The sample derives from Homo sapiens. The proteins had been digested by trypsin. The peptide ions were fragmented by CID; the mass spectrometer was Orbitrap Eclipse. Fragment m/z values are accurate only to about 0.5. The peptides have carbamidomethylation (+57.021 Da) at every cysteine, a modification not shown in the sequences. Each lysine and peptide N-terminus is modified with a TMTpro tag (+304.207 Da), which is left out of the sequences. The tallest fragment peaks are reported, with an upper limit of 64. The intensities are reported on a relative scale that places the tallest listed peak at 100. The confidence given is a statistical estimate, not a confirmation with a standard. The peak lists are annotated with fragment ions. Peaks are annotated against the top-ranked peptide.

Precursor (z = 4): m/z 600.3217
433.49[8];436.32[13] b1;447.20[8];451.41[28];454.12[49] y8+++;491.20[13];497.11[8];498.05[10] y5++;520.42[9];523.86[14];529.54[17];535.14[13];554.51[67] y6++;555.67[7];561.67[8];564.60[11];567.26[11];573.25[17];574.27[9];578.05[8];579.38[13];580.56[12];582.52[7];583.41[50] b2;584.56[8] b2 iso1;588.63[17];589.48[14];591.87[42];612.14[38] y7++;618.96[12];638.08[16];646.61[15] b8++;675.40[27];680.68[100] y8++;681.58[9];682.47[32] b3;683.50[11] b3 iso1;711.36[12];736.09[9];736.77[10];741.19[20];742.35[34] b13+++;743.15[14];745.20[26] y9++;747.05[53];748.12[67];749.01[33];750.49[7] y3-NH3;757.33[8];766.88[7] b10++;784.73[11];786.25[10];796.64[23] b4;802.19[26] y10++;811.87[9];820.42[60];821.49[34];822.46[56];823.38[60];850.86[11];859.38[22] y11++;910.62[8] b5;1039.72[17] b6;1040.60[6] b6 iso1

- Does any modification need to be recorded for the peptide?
  No, none to report.

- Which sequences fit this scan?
  1. MFVNNEHDLQVCKR (0.99)